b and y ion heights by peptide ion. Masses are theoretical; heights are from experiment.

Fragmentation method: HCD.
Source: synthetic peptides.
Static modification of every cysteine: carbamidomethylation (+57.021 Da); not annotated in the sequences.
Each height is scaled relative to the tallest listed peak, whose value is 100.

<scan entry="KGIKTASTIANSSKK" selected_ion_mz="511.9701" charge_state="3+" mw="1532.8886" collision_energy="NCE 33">
<mz_values>147.113 186.124 275.208 282.161 299.208 300.197 317.680 343.713 362.240 374.222 394.237 424.745 427.303 449.272 450.779 468.261 486.298 503.780 528.350 543.319 554.304 563.315 599.388 618.351 630.351 634.352 674.893 686.420 694.399 703.404 747.436 787.467 848.484 900.551 935.516 971.588 1006.553 1107.600</mz_values>
<intensity_values>12 1 7 3 9 2 11 2 8 9 7 4 6 16 5 3 2 1 2 2 2 42 6 8 1 100 2 6 4 18 20 24 7 4 5 2 3 4</intensity_values>
<label>"y1" "b2" "y2" "y5++" "b3" "b6++" "y6++" "b7++" "y3" "y7++" "b8++" "y8++" "b4" "y4" "b9++" "y9++" "b10++" "y10++" "b5" "b11++" "y11++" "y5" "b6" "y12++" "b13++" "y6" "y13++" "b7" "b14++" "y14++" "y7" "b8" "y8" "b9" "y9" "b10" "y10" "y11"</label>
</scan>

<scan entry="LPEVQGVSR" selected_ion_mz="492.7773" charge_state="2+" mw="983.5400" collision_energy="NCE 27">
<mz_values>211.144 262.151 340.187 418.241 436.235 439.255 546.299 567.314 645.368 774.410 871.463</mz_values>
<intensity_values>5 2 5 8 100 2 10 1 9 12 6</intensity_values>
<label>"b2" "y2" "b3" "y4" "y8++" "b4" "y5" "b5" "y6" "y7" "y8"</label>
</scan>

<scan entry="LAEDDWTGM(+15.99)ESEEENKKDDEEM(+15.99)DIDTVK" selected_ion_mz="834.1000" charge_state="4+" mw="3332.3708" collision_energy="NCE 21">
<mz_values>185.128 314.171 429.198 544.225 868.699 930.725 969.067 1007.410 1050.424 1074.103</mz_values>
<intensity_values>75 17 8 8 42 33 25 42 100 33</intensity_values>
<label>"b2" "b3" "b4" "b5" "y22+++" "y23+++" "y24+++" "y25+++" "y26+++" "y27+++"</label>
</scan>

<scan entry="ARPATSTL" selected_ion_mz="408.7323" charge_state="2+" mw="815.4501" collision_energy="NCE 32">
<mz_values>132.102 228.146 233.150 396.235 497.283 584.315 685.363</mz_values>
<intensity_values>100 22 28 17 41 47 55</intensity_values>
<label>"y1" "b2" "y2" "b4" "b5" "b6" "b7"</label>
</scan>

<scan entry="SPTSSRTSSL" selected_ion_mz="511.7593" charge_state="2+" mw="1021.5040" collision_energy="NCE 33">
<mz_values>132.102 185.092 219.134 286.140 359.180 402.696 419.717 446.212 468.243 563.315 650.347 717.353 737.379 804.385 838.427 891.417 935.479</mz_values>
<intensity_values>7 23 9 4 2 2 2 2 38 4 20 3 60 6 100 5 6</intensity_values>
<label>"y1" "b2" "y2" "b3" "b7++" "b8++" "y8++" "b9++" "y9++" "y5" "y6" "b7" "y7" "b8" "y8" "b9" "y9"</label>
</scan>

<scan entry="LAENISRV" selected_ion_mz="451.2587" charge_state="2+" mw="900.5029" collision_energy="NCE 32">
<mz_values>118.086 185.128 274.187 314.171 361.219 428.214 474.303 588.346 717.389 788.426</mz_values>
<intensity_values>5 37 5 4 37 3 22 56 100 82</intensity_values>
<label>"y1" "b2" "y2" "b3" "y3" "b4" "y4" "y5" "y6" "y7"</label>
</scan>

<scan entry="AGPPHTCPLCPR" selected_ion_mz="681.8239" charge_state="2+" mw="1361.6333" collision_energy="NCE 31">
<mz_values>175.119 226.119 272.172 323.171 432.202 460.230 520.742 561.278 569.268 617.795 642.339 646.305 721.309 802.370 903.418 931.445 1040.476 1091.476 1137.529</mz_values>
<intensity_values>6 8 7 2 2 6 19 3 12 100 17 11 5 18 29 2 19 2 46</intensity_values>
<label>"y1" "b3" "y2" "b4" "y3" "b5" "y8++" "b6" "y9++" "y10++" "y5" "y11++" "b7" "y6" "y7" "b9" "y8" "b10" "y9"</label>
</scan>

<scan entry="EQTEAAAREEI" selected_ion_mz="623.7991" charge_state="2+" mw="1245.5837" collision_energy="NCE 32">
<mz_values>132.102 258.108 359.156 546.288 558.252 617.325 688.362 759.400 857.411 888.442 989.490 1115.496</mz_values>
<intensity_values>9 22 3 15 4 44 68 100 2 48 96 3</intensity_values>
<label>"y1" "b2" "b3" "y4" "b10++" "y5" "y6" "y7" "b8" "y8" "y9" "b10"</label>
</scan>

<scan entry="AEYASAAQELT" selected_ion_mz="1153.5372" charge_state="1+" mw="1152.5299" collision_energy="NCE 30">
<mz_values>201.087 364.150 435.187 522.219 593.257 664.294 792.352 921.395</mz_values>
<intensity_values>35 100 49 38 67 51 19 42</intensity_values>
<label>"b2" "b3" "b4" "b5" "b6" "b7" "b8" "b9"</label>
</scan>